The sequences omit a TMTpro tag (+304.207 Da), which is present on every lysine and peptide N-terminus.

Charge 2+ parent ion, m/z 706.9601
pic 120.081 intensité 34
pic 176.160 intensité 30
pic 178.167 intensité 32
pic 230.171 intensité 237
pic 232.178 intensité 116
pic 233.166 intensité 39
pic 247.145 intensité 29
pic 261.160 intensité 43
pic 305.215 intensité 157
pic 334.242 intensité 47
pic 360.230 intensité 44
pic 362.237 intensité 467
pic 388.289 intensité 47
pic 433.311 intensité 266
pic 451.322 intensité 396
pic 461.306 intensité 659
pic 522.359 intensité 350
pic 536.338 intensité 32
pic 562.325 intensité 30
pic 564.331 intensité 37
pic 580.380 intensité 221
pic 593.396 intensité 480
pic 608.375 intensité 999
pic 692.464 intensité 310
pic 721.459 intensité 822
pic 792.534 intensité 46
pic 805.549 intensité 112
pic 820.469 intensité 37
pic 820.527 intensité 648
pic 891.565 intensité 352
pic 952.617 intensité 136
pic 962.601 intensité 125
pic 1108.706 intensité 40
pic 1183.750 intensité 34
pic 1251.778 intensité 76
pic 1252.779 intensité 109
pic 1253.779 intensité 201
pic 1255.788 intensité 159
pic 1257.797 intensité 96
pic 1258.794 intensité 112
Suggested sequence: GVFIVAAK [99%]
Calculated mass: 1411.9048 Da; Error: +0.6 ppm; Share of listed intensity explained: 83%; Bond coverage: 7 of 7; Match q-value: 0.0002; Source protein: 3-ketoacyl-CoA thiolase, mitochondrial (Acaa2, Q8BWT1); Residues: 6-13; Taxon: Mus musculus; Measured neutral mass: 1411.906 Da
Marked peaks:
608.375 b3
721.459 b4
461.306 b2
820.527 b5
593.396 y3
362.237 b1
451.322 y1
891.565 b6
522.359 y2
692.464 y4
433.311 a2
580.380 a3
305.215 whole tag
952.617 y6
962.601 b7
805.549 y5
334.242 a1
792.534 a5
360.230 int(VFI)
261.160 int(FI)
233.166 int(FI-CO)
120.081 immonium F
247.145 int(VF)

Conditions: The specimen is from Mus musculus. Peptides were generated by digestion with trypsin. These spectra were measured on Orbitrap Fusion.